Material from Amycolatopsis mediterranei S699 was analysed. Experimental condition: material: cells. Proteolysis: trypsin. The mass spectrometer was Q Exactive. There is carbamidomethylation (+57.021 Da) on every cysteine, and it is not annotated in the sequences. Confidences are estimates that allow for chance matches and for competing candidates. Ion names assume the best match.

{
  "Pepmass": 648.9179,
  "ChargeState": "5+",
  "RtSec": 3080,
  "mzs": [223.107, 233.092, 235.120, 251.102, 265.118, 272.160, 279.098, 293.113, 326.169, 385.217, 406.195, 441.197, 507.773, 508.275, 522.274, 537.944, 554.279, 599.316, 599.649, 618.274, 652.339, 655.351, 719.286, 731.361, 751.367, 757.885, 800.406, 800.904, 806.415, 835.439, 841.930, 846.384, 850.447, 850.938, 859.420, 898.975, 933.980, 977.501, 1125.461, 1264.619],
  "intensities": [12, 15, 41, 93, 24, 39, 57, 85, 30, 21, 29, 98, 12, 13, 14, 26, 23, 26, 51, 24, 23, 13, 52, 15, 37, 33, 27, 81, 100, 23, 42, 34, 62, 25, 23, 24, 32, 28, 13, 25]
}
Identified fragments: 385.217 [y3 +HTK]; 522.274 [y4 +H]; 1264.619 [y11]; 757.885 [y13++ +HI]; 806.415 [y14++ +P]; 537.944 [y14+++]; 841.930 [y15++ +A]; 599.316 [y16+++ +L]; 977.501 [y18++ +SA]; 293.113 [b2 +YE]; 406.195 [b3 +L]; 618.274 [b5 +PD]; 731.361 [b6 +L]; 846.384 [b7 +D]; 265.118 [a2]; 272.160 [internal SAL]; 326.169 [internal LPD]; 441.197 [internal PDLD]; 719.286 [internal PDLDYD]; 599.649 [y16+++ isotope]
Best match: YELPDLDYDYSALAPHISGEINELHHTK, 99%
Modified residues: none
Chemical formula: C146H214N36O48
Precursor mass error: +3.7 ppm
Explained intensity: 55%
Backbone bonds with an ion: 13 of 27
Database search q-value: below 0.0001
Taxon: Amycolatopsis mediterranei
Neutral mass: 3239.553 Da
Order not shown by the fragments: Y1-E2, P4-D5, Y8-Y10, S11-A12, H16-I17, S18-L24, H26-K28